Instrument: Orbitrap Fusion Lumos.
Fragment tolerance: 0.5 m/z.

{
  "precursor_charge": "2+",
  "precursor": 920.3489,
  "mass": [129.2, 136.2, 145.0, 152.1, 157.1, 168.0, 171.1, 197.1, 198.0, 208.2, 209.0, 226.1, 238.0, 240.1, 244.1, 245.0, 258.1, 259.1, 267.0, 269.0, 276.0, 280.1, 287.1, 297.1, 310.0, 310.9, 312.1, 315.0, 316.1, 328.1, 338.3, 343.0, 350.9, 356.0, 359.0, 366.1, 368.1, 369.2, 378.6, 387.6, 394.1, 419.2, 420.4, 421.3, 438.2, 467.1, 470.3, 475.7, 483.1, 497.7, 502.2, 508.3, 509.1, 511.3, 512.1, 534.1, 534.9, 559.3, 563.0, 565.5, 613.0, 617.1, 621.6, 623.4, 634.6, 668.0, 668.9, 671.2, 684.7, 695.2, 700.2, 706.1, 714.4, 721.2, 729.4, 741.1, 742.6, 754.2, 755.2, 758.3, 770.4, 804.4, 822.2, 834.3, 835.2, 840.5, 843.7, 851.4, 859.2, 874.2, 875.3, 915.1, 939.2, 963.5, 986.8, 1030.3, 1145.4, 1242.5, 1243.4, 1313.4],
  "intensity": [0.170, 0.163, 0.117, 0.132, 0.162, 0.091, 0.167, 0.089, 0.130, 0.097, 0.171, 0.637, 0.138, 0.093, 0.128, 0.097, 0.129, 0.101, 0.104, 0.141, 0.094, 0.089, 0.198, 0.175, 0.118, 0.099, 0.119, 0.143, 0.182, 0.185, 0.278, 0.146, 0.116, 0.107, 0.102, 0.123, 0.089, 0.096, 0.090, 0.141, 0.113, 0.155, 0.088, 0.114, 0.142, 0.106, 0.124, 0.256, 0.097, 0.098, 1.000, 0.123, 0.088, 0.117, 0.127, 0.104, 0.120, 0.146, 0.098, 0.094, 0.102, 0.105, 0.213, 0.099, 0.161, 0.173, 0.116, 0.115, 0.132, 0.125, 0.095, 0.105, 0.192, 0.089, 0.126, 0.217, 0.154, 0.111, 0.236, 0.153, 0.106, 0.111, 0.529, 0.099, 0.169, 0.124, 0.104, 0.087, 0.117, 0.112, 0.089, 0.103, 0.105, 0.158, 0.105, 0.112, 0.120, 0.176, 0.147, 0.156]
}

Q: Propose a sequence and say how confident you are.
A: GSVAANPDDNS[Phospho]DDPEEK - 99%

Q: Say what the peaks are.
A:
502.2 y4
226.1 b3-H2O
1242.5 y11-H3PO4
297.1 b4-H2O
129.2 y1-H2O
315.0 b4
244.1 b3
695.2 b8-NH3
1145.4 y10-H3PO4
145.0 b2
1030.3 y9-H3PO4
483.1 b6-NH3
276.0 y2
368.1 b5-H2O

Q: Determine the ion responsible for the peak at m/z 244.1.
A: m/z 244.1: b3, the first 3 residues (GSV), charge 1+.

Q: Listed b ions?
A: b2, b3 and b4.

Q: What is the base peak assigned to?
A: m/z 502.2: y4, the last 4 residues (PEEK), charge 1+.

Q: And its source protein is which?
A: Testis-specific Y-encoded-like protein 2 (Tspyl2, Q7TQI8), residues 494 to 510.